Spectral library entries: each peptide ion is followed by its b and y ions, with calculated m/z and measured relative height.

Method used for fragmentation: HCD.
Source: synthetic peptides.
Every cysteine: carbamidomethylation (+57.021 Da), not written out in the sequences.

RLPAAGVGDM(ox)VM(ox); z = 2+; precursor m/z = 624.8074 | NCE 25
166.053 (95)(y1) 265.122 (59)(y2) 270.192 (39)(b2) 333.208 (3)(b7++) 367.245 (2)(b3)
412.157 (11)(y3) 419.233 (10)(b9++) 438.282 (25)(b4) 492.750 (41)(b10++) 509.319 (35)(b5)
527.184 (6)(y4) 542.284 (16)(b11++) 566.341 (13)(b6) 584.205 (40)(y5) 665.409 (86)(b7)
683.274 (7)(y6) 722.431 (13)(b8) 740.295 (20)(y7) 811.332 (17)(y8) 837.458 (29)(b9)
882.370 (2)(y9) 979.422 (35)(y10) 984.493 (79)(b10) 1083.562 (100)(b11)

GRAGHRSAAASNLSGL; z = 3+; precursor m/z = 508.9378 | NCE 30
132.102 (27)(y1) 189.123 (37)(y2) 276.155 (11)(y3) 397.212 (3)(b8++) 432.731 (1)(b9++)
468.250 (8)(b10++) 511.766 (9)(b11++) 568.787 (100)(b12++) 625.329 (48)(b13++) 661.352 (1)(y7)
668.845 (54)(b14++) 697.356 (51)(b15++)

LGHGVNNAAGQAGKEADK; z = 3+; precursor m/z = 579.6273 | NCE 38
147.113 (34)(y1) 167.092 (4)(y3++) 171.113 (2)(b2) 262.140 (20)(y2) 289.656 (2)(b6++)
308.172 (27)(b3) 324.172 (25)(y6++) 333.177 (38)(y3) 346.677 (35)(b7++) 359.690 (62)(y7++)
365.193 (15)(b4) 382.196 (28)(b8++) 417.714 (3)(b9++) 423.719 (2)(y8++) 452.230 (17)(y9++)
462.219 (38)(y4) 464.262 (25)(b5) 487.749 (11)(y10++) 578.305 (34)(b6) 590.314 (19)(y5)
647.336 (79)(y6) 692.347 (86)(b7) 715.355 (6)(y15++) 718.373 (100)(y7) 763.385 (48)(b8)
834.422 (11)(b9) 846.432 (9)(y8) 891.443 (12)(b10) 903.453 (82)(y9) 974.490 (44)(y10)
1019.502 (3)(b11) 1045.527 (4)(y11)

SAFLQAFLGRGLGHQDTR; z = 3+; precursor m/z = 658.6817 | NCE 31
159.076 (12)(b2) 175.119 (5)(y1) 276.167 (61)(y2) 306.145 (41)(b3) 328.659 (1)(y5++)
391.194 (1)(y3) 419.229 (7)(b4) 519.252 (3)(y4) 520.273 (1)(y9++) 547.287 (1)(b5)
548.784 (10)(y10++) 605.326 (11)(y11++) 618.325 (2)(b6) 631.356 (7)(b12++) 656.311 (1)(y5)
678.860 (33)(y12++) 713.333 (4)(y6) 714.379 (80)(y13++) 728.396 (1)(b14++) 778.408 (100)(y14++)
834.950 (68)(y15++) 849.939 (3)(b16++) 883.438 (4)(y8) 900.463 (4)(b17++) 908.484 (34)(y16++)

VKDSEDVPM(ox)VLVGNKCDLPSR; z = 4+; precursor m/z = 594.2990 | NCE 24
175.119 (1)(y1) 180.106 (1)(y3++) 228.171 (1)(b2) 236.648 (1)(y4++) 262.151 (1)(y2)
337.653 (2)(b6++) 343.198 (1)(b3) 359.204 (6)(y3) 374.176 (1)(y6++) 382.529 (1)(y10+++)
387.187 (2)(b7++) 420.224 (1)(y11+++) 430.230 (1)(b4) 435.714 (3)(b8++) 438.224 (1)(y7++)
453.247 (1)(y12+++) 472.288 (3)(y4) 495.245 (1)(y8++) 502.259 (1)(y13+++) 509.232 (11)(b9++)
523.756 (17)(y9++) 534.609 (100)(y14+++) 558.766 (6)(b10++) 559.272 (5)(b5) 567.632 (1)(y15+++)
573.290 (33)(y10++) 587.315 (2)(y5) 615.308 (4)(b11++) 629.832 (23)(y11++) 634.969 (1)(b17+++)
664.842 (1)(b12++) 674.299 (14)(b6) 679.366 (16)(y12++) 747.345 (2)(y6) 752.884 (7)(y13++)
759.040 (1)(y20+++) 773.368 (29)(b7) 801.411 (20)(y14++) 850.945 (1)(y15++) 870.420 (1)(b8)
875.440 (1)(y7) 908.458 (1)(y16++) 951.950 (1)(b17++) 989.483 (1)(y8) 1008.492 (1)(b18++)
1017.456 (4)(b9) 1046.505 (1)(y9) 1116.524 (3)(b10) 1145.573 (1)(y10) 1229.608 (1)(b11)

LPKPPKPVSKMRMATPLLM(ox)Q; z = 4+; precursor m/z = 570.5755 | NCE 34
147.076 (100)(y1) 211.144 (16)(b2) 294.112 (23)(y2) 339.239 (12)(b3) 407.196 (2)(y3)
436.292 (2)(b4) 554.990 (16)(b15+++) 587.341 (32)(b16+++) 615.337 (7)(y16+++) 625.035 (17)(b17+++)
661.440 (3)(b6) 662.730 (4)(b18+++) 690.386 (3)(y18+++) 831.981 (20)(b15++) 880.507 (10)(b16++)
937.049 (50)(b17++) 993.591 (10)(b18++)

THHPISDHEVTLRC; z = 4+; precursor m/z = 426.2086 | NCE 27
179.048 (7)(y1) 188.590 (8)(b3++) 224.620 (1)(y3++) 225.119 (1)(b6+++) 239.114 (40)(b2)
293.658 (3)(b5++) 309.147 (20)(b8+++) 324.679 (2)(y5++) 335.150 (15)(y2) 352.162 (43)(b9+++)
376.173 (59)(b3) 385.184 (7)(b10+++) 389.200 (1)(y6++) 394.688 (10)(b7++) 418.867 (2)(b11+++)
442.887 (46)(y11+++) 448.234 (26)(y3) 457.729 (17)(y7++) 463.217 (35)(b8++) 473.226 (1)(b4)
488.574 (6)(y12+++) 508.595 (1)(b13+++) 515.243 (4)(y8++) 527.739 (23)(b9++) 534.260 (17)(y13+++)
549.281 (100)(y4) 558.759 (44)(y9++) 577.273 (2)(b10++) 586.310 (1)(b5) 615.301 (15)(y10++)
627.797 (1)(b11++) 648.350 (45)(y5) 663.827 (19)(y11++) 673.342 (1)(b6) 732.357 (1)(y12++)
777.392 (14)(y6) 788.369 (9)(b7) 914.451 (2)(y7) 925.427 (1)(b8) 1029.478 (1)(y8)
1116.510 (2)(y9)

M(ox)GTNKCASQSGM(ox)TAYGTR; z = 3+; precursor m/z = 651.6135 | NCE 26
175.119 (9)(y1) 205.064 (27)(b2) 276.167 (3)(y2) 306.112 (6)(b3) 333.188 (39)(y3)
354.644 (5)(b6++) 390.162 (9)(b7++) 408.189 (14)(y7++) 420.155 (3)(b4) 433.678 (20)(b8++)
436.700 (12)(y8++) 480.216 (28)(y9++) 496.251 (70)(y4) 497.708 (36)(b9++) 541.224 (37)(b10++)
544.245 (18)(y10++) 548.250 (5)(b5) 567.289 (58)(y5) 569.734 (17)(b11++) 587.761 (11)(y11++)
623.280 (3)(y12++) 643.252 (30)(b12++) 668.336 (89)(y6) 693.776 (19)(b13++) 703.295 (7)(y13++)
708.280 (9)(b6) 729.294 (10)(b14++) 779.317 (33)(b7) 810.826 (7)(b15++) 815.372 (34)(y7)
824.364 (18)(y15++) 866.349 (35)(b8) 872.393 (86)(y8) 874.888 (15)(y16++) 903.399 (11)(y17++)
959.425 (100)(y9) 994.408 (25)(b9) 1081.440 (13)(b10) 1087.484 (15)(y10) 1138.462 (3)(b11)
1174.516 (8)(y11)

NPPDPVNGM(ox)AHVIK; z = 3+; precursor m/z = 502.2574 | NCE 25
147.113 (5)(y1) 212.103 (13)(b2) 260.197 (3)(y2) 284.184 (1)(y5++) 309.156 (2)(b3)
359.265 (2)(y3) 386.213 (2)(y7++) 424.183 (3)(b4) 443.234 (5)(y8++) 492.768 (3)(y9++)
496.324 (2)(y4) 521.235 (3)(b5) 541.295 (57)(y10++) 567.361 (3)(y5) 573.753 (1)(b11++)
598.808 (16)(y11++) 620.304 (3)(b6) 647.335 (100)(y12++) 679.830 (2)(b13++) 695.861 (7)(y13++)
714.397 (1)(y6) 771.418 (6)(y7) 791.368 (2)(b8) 885.461 (10)(y8) 984.530 (2)(y9)
1081.582 (3)(y10)

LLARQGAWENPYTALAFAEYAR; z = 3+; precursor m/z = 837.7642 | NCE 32
175.119 (18)(y1) 227.175 (7)(b2) 246.156 (5)(y2) 409.219 (20)(y3) 454.314 (4)(b4)
513.280 (7)(b9++) 538.262 (14)(y4) 570.301 (10)(b10++) 582.372 (7)(b5) 609.299 (31)(y5)
618.828 (13)(b11++) 710.431 (23)(b7) 750.883 (4)(b13++) 756.367 (81)(y6) 827.405 (100)(y7)
878.462 (4)(b16++) 896.510 (19)(b8) 940.489 (63)(y8) 1011.526 (47)(y9) 1025.553 (42)(b9)
1112.573 (82)(y10) 1139.596 (90)(b10) 1143.059 (4)(y20++) 1275.637 (20)(y11) 1372.690 (29)(y12)
1399.712 (4)(b12)

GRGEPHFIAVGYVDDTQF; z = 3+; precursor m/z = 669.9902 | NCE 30
166.086 (56)(y1) 294.145 (15)(y2) 317.656 (17)(b6++) 391.191 (41)(b7++) 395.193 (5)(y3)
400.194 (21)(b4) 447.733 (37)(b8++) 483.251 (69)(b9++) 532.785 (37)(b10++) 561.296 (100)(b11++)
634.306 (17)(b6) 642.828 (78)(b12++) 692.362 (24)(b13++) 749.875 (21)(b14++) 781.374 (10)(b7)
807.389 (38)(b15++) 857.913 (8)(b16++) 894.458 (15)(b8) 921.942 (4)(b17++) 965.495 (10)(b9)
1064.564 (11)(b10) 1121.585 (6)(b11) 1284.648 (4)(b12)

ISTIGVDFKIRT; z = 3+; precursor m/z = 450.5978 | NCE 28
120.066 (2)(y1) 201.123 (18)(b2) 259.176 (1)(y4++) 276.167 (4)(y2) 302.171 (2)(b3)
332.711 (18)(y5++) 389.251 (9)(y3) 390.224 (4)(y6++) 439.758 (4)(y7++) 468.269 (56)(y8++)
517.346 (6)(y4) 524.811 (40)(y9++) 537.813 (1)(b10++) 575.335 (52)(y10++) 618.851 (100)(y11++)
664.414 (10)(y5) 779.441 (21)(y6) 878.509 (4)(y7) 935.531 (36)(y8) 1048.615 (4)(y9)